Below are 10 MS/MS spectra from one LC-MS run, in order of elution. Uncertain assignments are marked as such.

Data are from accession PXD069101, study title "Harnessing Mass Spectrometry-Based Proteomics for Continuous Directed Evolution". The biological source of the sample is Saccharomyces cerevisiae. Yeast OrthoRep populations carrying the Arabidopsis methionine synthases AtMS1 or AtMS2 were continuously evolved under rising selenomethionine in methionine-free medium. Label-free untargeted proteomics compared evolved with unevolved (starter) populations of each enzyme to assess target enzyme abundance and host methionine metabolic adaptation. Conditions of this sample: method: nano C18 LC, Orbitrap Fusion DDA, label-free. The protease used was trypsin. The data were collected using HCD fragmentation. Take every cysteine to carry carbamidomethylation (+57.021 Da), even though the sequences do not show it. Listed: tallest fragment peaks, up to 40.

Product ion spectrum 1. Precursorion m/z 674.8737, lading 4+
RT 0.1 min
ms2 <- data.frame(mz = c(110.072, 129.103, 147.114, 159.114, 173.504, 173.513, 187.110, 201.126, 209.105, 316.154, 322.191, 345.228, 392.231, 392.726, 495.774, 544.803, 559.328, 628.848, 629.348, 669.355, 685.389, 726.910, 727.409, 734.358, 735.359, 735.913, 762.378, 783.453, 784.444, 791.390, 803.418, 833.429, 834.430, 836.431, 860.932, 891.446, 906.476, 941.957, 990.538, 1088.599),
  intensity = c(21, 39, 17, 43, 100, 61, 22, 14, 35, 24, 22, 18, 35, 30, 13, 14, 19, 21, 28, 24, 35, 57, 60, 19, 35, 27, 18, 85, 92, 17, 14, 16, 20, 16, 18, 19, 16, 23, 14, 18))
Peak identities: 110.072: Imm-H, 209.105: b2, 322.191: b3, 345.228: y3, 392.726: y7++, 559.328: y5, 628.848: b11++, 629.348: b11++ isotope, 685.389: b12++, 726.910: b13-H2O++, 727.409: b13-NH3++, 735.913: b13++, 783.453: b14-H2O++, 784.444: y7
Rank 1: AHLIELNQHSIITINSQPQVN[Deamidated]GIR
Certainty: 0.85

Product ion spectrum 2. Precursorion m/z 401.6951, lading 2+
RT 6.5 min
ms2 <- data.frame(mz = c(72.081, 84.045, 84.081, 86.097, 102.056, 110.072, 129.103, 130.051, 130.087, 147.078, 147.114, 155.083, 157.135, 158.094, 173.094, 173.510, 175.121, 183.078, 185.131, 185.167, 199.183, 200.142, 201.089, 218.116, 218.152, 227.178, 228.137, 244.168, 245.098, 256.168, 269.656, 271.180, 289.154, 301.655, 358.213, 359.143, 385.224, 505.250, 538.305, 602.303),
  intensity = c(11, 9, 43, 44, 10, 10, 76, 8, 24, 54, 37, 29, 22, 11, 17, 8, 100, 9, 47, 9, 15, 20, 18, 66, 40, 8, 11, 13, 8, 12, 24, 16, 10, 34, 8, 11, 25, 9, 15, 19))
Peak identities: 84.045: Imm-E-H2O, 84.081: Imm-K-NH3, 102.056: a1, 129.103: y1-H2O, 130.087: y1-NH3, 147.114: y1, 173.094: a2, 183.078: b2-H2O, 201.089: b2, 244.168: y2, 269.656: y5-CH4SO++, 301.655: y5++, 358.213: y3, 359.143: int. PM[Oxidation]N, 505.250: y4, 538.305: y5-CH4SO, 602.303: y5
Rank 1: EAPM[Oxidation]NPK
Certainty: 0.99

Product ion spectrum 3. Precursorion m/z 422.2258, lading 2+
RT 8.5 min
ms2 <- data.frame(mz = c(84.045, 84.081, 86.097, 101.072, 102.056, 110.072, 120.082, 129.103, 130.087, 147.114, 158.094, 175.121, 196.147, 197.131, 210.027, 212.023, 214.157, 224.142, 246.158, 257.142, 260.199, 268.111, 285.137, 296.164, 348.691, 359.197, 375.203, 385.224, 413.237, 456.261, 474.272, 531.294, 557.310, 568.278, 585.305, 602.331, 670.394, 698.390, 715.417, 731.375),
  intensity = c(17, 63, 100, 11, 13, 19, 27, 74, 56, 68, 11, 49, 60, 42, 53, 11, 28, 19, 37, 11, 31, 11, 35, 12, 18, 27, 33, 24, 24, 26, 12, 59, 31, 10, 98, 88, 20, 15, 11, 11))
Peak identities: 84.081: Imm-K-NH3, 110.072: Imm-H, 120.082: Imm-F, 129.103: y1-H2O, 130.087: y1-NH3, 147.114: y1, 257.142: a2, 285.137: b2, 348.691: y6++, 359.197: y3
Rank 1: FHVTPDK
Certainty: 0.90

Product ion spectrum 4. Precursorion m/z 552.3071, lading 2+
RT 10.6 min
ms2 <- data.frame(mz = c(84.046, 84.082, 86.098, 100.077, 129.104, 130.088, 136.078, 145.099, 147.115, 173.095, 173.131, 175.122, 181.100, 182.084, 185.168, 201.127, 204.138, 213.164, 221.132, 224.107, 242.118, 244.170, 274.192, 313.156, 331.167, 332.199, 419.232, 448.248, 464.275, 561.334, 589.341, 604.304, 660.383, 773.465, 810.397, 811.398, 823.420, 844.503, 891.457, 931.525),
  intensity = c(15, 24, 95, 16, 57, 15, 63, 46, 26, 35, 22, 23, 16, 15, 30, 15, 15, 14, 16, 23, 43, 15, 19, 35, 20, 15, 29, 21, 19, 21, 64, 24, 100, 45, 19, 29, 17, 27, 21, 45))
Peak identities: 84.046: Imm-Q-NH3, 84.082: Imm-K-NH3, 86.098: Imm-L/I, 129.104: y1-H2O, 130.088: y1-NH3, 147.115: y1, 242.118: b3-H2O, 313.156: b4-H2O, 331.167: b4, 332.199: y3, 419.232: y4, 464.275: y10-H2O++, 589.341: y6, 660.383: y7, 773.465: y8, 844.503: y9
Rank 1: ASTAIAGISGQK
Certainty: 0.85

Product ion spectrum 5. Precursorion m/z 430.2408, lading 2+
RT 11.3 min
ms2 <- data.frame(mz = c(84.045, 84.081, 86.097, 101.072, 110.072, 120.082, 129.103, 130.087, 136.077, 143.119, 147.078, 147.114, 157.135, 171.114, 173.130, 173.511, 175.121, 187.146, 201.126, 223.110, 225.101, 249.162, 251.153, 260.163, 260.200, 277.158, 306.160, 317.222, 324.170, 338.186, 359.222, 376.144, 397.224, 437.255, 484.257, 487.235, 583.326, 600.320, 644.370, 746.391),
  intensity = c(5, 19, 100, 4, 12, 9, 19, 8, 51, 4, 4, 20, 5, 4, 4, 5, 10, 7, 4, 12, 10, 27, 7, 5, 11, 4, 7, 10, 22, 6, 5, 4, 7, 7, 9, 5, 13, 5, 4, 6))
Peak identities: 84.045: Imm-Q-NH3, 86.097: Imm-L/I, 101.072: Imm-Q, 110.072: Imm-H, 136.077: Imm-Y, 147.078: y1, 225.101: int. SH, 249.162: a2, 251.153: int. HI, 260.163: y2, 277.158: b2, 306.160: int. VSH-H2O, 324.170: int. VSH, 338.186: int. SHI, 397.224: y3, 437.255: int. VSHI, 484.257: y4, 487.235: int. YVSH, 583.326: y5, 600.320: b5, 746.391: y6
Rank 1: LYVSHIQ
Certainty: 0.95

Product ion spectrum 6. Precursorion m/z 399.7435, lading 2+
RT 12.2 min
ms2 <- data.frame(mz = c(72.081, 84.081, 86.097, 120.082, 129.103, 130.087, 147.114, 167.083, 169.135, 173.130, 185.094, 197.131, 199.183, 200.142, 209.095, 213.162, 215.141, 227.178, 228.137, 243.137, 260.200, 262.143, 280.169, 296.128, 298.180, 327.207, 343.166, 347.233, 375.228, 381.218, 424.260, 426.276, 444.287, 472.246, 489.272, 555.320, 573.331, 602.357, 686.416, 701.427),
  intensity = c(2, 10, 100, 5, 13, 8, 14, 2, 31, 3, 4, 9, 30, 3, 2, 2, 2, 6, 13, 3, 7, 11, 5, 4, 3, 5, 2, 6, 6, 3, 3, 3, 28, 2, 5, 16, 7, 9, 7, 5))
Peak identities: 72.081: Imm-V, 84.081: Imm-K-NH3, 86.097: Imm-L/I, 129.103: y1-H2O, 130.087: y1-NH3, 147.114: y1, 169.135: a2, 197.131: b2, 200.142: int. LN-CO, 213.162: int. VL, 228.137: int. LN, 262.143: y2, 327.207: int. VLN, 343.166: int. NLD, 375.228: y3, 424.260: b4, 472.246: y4-NH3, 489.272: y4, 602.357: y5, 701.427: y6
Rank 1: PVLNLDK
Certainty: 0.99

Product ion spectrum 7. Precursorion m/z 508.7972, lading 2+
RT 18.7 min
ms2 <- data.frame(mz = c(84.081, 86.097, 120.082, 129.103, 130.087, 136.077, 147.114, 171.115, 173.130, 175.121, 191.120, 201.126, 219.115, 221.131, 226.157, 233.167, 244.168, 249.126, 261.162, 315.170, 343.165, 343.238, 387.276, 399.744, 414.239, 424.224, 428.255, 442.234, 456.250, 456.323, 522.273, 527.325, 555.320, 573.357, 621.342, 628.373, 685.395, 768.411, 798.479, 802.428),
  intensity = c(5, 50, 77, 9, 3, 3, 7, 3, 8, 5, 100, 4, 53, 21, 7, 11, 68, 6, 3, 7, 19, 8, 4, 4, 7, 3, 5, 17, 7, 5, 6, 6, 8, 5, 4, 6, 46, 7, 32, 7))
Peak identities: 84.081: Imm-K-NH3, 86.097: Imm-L/I, 120.082: Imm-F, 129.103: y1-H2O, 130.087: y1-NH3, 147.114: y1, 171.115: int. LG, 191.120: a2, 219.115: b2, 226.157: y2-H2O, 233.167: int. FL-CO, 244.168: y2, 261.162: int. FL, 343.165: int. LGGD, 343.238: y3, 399.744: y8++, 456.323: y4, 628.373: y6, 685.395: y7, 798.479: y8
Rank 1: AFLGGDIVPK
Certainty: 0.99

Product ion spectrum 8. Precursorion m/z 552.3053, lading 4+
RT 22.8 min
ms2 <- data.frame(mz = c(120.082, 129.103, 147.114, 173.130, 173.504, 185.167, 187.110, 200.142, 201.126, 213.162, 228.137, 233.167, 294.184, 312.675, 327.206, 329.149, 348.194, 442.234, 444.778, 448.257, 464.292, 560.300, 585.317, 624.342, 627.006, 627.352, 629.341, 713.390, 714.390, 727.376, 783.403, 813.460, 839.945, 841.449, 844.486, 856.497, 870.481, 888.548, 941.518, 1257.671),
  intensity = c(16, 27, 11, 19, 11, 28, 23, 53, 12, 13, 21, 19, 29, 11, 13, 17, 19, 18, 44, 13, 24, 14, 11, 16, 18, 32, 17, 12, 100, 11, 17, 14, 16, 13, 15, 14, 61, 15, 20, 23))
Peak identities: 200.142: a2, 228.137: b2, 327.206: b3, 448.257: y4, 560.300: y15+++, 585.317: y5, 627.006: y17+++, 629.341: y11++, 783.403: y14++, 839.945: y15++, 870.481: b16-H2O++, 1257.671: y11
Rank 1: NLVSLINGHPYLEVAHVSSR isolated at M+1
Certainty: 0.90

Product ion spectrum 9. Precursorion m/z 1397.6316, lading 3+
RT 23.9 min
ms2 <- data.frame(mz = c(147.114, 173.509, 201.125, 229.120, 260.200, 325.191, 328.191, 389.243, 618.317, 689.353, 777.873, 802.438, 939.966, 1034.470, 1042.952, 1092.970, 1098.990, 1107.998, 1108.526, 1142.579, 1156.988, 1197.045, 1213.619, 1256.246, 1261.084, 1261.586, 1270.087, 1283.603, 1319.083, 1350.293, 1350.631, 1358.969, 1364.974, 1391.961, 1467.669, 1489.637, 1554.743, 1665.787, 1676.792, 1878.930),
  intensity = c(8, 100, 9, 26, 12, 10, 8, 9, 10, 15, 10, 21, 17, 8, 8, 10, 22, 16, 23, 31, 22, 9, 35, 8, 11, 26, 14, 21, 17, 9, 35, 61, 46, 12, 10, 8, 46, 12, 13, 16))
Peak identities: 147.114: y1, 201.125: a2, 229.120: b2, 260.200: y2, 325.191: int. PVQ, 328.191: b3, 389.243: y3, 618.317: y5, 689.353: y6, 777.873: y14++, 802.438: y7, 939.966: y17++, 1107.998: b20-H3PO4++, 1142.579: y10, 1156.988: b20++, 1213.619: y11, 1270.087: b23-H3PO4++, 1319.083: b23++, 1364.974: parent-H3PO4+++, 1391.961: parent-NH3+++, 1489.637: b26++, 1554.743: y14, 1665.787: y15-NH3, 1878.930: y17
Rank 1: VEVT[Phospho]SEDEKELESAAYDHAEPVQPEDAPQDIANDELK
Certainty: 0.60
Runners-up: VEVTSEDEKELES[Phospho]AAYDHAEPVQPEDAPQDIANDELK (0.15); VEVTS[Phospho]EDEKELESAAYDHAEPVQPEDAPQDIANDELK (0.10)

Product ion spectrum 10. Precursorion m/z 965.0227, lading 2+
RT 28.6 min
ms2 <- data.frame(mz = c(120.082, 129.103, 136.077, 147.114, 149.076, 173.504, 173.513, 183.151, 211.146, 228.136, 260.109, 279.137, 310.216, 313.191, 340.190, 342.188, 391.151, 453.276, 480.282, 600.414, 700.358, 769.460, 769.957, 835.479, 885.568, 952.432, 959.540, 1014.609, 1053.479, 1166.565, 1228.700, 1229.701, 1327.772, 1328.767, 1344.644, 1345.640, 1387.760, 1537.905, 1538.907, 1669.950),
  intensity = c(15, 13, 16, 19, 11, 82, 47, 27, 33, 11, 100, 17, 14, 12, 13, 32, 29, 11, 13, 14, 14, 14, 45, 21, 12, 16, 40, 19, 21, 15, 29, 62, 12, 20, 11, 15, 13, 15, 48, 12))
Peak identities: 129.103: y1-H2O, 147.114: y1, 260.109: b2, 310.216: int. PLV, 342.188: int. MPL, 391.151: b3, 600.414: y5, 700.358: b6, 769.957: y14++, 835.479: y15++, 885.568: y8, 1014.609: y9, 1229.701: y11, 1328.767: y12, 1538.907: y14, 1669.950: y15
Rank 1: MQMPLVSQEN[Deamidated]GIVQLLK
Certainty: 0.90